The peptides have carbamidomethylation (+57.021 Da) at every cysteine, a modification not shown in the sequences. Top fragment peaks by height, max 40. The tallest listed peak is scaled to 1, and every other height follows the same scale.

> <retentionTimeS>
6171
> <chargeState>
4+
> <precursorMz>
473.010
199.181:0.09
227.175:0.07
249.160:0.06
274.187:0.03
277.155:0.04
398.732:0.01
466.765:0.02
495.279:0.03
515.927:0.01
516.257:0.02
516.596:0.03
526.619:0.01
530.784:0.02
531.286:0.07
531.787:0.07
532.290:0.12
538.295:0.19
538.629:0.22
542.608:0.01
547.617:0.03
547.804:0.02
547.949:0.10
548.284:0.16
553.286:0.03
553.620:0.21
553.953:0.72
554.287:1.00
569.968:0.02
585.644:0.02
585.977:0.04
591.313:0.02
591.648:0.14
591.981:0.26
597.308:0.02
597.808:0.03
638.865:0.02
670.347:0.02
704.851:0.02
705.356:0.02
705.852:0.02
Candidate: IYEIYLTLHKPEDVR (0.90)
Molecular formula: C88H137N21O25
Calculated mass: 1888.0094 Da
Explained intensity: 15%
From protein: Netrin receptor UNC5A (Unc5a, Q8K1S4)
Neutral mass: 1888.011 Da
Residues whose order the peaks leave open: I1-Y2, I4-L6, T7-D13, V14-R15
Peak annotations:
mz,ion
274.187,y2
547.804,y9++
495.279,y12+++
538.295,y13+++
277.155,b2
249.160,a2
538.629,y13+++ M+1

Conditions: Material from Mus musculus was analysed. Sample conditions: run type: fraction series; strain: C57BL/6; material: hippocampus; extract: synaptosome fraction; treatment: DSSO cross-linking; fraction: SCX fraction 19. The enzyme used for digestion was trypsin. Recorded with CID fragmentation (instrument: LTQ Orbitrap Elite).